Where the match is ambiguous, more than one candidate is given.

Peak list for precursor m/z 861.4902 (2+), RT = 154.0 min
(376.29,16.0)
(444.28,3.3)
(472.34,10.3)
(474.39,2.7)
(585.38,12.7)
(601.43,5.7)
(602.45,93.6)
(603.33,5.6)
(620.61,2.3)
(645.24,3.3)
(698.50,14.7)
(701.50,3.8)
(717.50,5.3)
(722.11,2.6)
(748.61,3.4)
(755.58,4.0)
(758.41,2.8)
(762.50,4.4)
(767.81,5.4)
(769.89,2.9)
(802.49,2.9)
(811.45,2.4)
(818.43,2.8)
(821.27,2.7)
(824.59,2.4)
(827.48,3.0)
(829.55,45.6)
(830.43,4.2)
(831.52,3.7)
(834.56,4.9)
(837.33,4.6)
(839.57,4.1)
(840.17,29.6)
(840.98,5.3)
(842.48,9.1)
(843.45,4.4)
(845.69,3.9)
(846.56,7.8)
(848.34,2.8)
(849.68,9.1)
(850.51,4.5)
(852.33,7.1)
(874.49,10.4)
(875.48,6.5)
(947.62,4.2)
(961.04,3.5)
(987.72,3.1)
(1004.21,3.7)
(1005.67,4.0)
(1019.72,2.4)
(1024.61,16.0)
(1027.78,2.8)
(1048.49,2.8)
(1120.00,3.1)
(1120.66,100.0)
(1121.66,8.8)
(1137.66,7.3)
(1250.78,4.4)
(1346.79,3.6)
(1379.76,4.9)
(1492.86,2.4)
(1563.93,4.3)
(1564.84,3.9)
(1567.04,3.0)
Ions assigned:
376.29  y1
444.28  a2
472.34  b2
585.38  b3
602.45  y3
603.33  y3 iso1
698.50  b4
717.50  y4
755.58  b5
824.59  b6-H2O
842.48  b6
843.45  b6 iso1
987.72  b7-H2O
1005.67  b7
1024.61  y7
1120.66  b8
1121.66  b8 iso1
1137.66  y8
1250.78  y9
1346.79  b10
1379.76  y10
Candidate peptides:
1) (+229.16)-IELLGSYDPQ(+0.98)K(+229.16) [98%]
Mods: a TMT 6/10/11-plex tag on the N-terminus, deamidation on Q10 and a TMT 6/10/11-plex tag on K11; Theoretical neutral mass: 1720.9653 Da; Measured neutral mass: 1720.966 Da; Order not fixed by the main ion series: P9-Q10

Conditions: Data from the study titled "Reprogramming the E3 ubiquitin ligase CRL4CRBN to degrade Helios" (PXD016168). Organism of origin: Homo sapiens. Sample details: run type: fraction series; strain: Jurkat; material: cells; health: T-cell acute lymphoblastic leukemia cell line; time: 4 hours; tmt channels: vehicle (DMSO) x3, ALV1 1 µM, ALV2 1 µM; fraction: 21. Cleaved with trypsin. Setup: Orbitrap Fusion Lumos, CID. Fragment tolerance: 0.5 m/z.